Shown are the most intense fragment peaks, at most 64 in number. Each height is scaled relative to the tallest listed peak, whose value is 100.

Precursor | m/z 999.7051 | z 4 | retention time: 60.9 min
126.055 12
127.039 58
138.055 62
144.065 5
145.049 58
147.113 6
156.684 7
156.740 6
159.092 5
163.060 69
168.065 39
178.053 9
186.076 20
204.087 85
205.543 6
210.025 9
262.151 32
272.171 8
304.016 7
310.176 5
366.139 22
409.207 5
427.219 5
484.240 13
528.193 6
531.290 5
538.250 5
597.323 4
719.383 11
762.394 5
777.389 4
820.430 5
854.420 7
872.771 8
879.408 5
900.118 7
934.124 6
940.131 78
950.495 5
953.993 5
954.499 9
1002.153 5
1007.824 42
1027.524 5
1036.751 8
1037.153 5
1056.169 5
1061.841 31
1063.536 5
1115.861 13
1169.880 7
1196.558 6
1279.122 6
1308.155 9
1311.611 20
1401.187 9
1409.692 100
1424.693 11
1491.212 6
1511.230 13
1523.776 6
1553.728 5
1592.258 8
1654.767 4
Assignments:
138.055	HexNAc fragment
144.065	HexNAc fragment
168.065	HexNAc-2H2O
186.076	HexNAc-H2O
204.087	HexNAc
262.151	y2
366.139	HexHexNAc
427.219	internal-PDTL
528.193	Hex2HexNAc
531.290	b10^2
538.250	y9-NH3^2
719.383	b7
762.394	b14^2
820.430	b8
940.131	Y1^3
953.993	b17^2
954.499	b17^2 isotope
1007.824	Y2^3
1027.524	b18^2
1061.841	Y3^3
1115.861	Y4^3
1169.880	Y5^3
1308.155	Y0^2
1409.692	Y1^2
1511.230	Y2^2
1523.776	b14
1592.258	Y3^2
What it could be:
1) VPRPGPDTLQFTVDVFHFAN(HexNAc2Hex6)DSR with an M+2 precursor, probability 90%
Mods: an N-glycan of composition HexNAc2Hex6 on N20
Elemental formula: C170H261N35O75
Calculated monoisotopic mass: 3992.7685 Da
Intensity explained: 60%
Measured neutral mass: 3994.791 Da (M+2 peak)
Order not fixed by the main ion series: V1-D7, L9-Q10, F11-D14, V15-H17, A19-D21, S22-R23

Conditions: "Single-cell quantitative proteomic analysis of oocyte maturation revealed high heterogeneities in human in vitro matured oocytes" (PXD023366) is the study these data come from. Biological source: Homo sapiens. The peptides result from digestion with trypsin. For these measurements the instrument was Q Exactive HF and fragmentation was done by HCD.